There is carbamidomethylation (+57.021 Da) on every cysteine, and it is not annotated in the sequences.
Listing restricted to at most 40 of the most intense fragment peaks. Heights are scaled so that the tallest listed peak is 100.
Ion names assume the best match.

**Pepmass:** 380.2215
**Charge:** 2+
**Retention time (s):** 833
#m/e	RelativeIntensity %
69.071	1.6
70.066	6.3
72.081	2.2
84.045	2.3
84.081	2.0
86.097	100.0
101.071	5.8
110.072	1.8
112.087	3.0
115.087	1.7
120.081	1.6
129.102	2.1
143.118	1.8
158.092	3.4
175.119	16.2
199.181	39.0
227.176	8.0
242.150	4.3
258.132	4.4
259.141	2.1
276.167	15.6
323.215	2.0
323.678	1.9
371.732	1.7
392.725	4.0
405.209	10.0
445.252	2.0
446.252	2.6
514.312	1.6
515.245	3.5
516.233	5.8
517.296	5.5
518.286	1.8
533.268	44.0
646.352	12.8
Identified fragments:
  175.12 y1 +R
  533.27 y5
  646.35 y6 +L
  323.68 y6(2+)
  227.18 b2 +LL
  158.09 y1-NH3
  258.13 y5-H2O(2+)
  199.18 a2
  84.05 imm. E-H2O
  86.10 imm. L/I
  112.09 imm. R-NH3
Sequence: LLSAEAR
Certainty: more likely than not, 70%
Other candidates: none in contention
Observed mass: 758.428 Da

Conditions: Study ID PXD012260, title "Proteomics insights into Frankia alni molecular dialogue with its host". Sample species: Frankia alni ACN14a. Conditions of this sample: strain: ACN14a. For digestion, trypsin was used. What were the spectra measured on? Q Exactive.